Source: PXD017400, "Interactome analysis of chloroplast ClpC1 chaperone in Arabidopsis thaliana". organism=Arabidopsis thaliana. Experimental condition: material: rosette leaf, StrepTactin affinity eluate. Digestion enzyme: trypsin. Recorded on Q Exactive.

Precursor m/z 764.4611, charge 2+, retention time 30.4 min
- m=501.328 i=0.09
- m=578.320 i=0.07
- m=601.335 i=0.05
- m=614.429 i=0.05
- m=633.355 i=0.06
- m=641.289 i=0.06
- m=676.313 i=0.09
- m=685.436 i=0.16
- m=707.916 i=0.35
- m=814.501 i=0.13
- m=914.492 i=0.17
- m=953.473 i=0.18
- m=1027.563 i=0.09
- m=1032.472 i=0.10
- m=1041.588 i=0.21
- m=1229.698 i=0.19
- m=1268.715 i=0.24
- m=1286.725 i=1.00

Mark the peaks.
614.429 y5; 814.501 y7 +EA; 1229.698 y11; 1286.725 y12 +G; 707.916 y13^2+ +K; 601.335 b6; 914.492 b9 +LEA; 1027.563 b10 +I; 578.320 b11^2+ +Q; 1268.715 b12 +I

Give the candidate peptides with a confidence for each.
LKGSTNLEAIQIIK
How sure: 0.99